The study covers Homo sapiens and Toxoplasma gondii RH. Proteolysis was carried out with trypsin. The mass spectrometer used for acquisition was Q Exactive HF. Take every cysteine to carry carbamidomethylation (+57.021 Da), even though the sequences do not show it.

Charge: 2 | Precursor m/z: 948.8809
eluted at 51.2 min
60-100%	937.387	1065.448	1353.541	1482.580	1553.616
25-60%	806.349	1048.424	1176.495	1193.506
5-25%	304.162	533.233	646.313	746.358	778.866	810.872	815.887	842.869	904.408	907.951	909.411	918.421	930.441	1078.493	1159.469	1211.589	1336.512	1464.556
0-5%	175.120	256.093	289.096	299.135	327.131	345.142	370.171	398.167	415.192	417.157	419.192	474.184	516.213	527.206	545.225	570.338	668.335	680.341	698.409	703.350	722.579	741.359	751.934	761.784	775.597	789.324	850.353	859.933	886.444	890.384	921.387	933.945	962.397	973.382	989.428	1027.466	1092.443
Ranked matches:
- ANSAAECQQMCLNDER: 90%
Mods: only the fixed ones
Molecular formula: C71H117N25O30S3
Monoisotopic mass: 1895.7560 Da
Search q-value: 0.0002
Measured neutral mass: 1895.747 Da
Order not fixed by the main ion series: A1-A4
Interpreted peaks: 175.120 y_1 | 256.093 b_3-NH3 | 289.096 internal CQ | 304.162 y_2 | 327.131 b_4-NH3 | 398.167 b_5-NH3 | 415.192 b_5 | 417.157 internal CQQ | 419.192 y_3 | 527.206 b_6-NH3 | 533.233 y_4 | 646.313 y_5 | 789.324 y_6-NH3 | 806.349 y_6 | 937.387 y_7 | 1048.424 y_8-NH3 | 1065.448 y_8 | 1193.506 y_9 | 1336.512 y_10-NH3 | 1353.541 y_10 | 1482.580 y_11 | 1553.616 y_12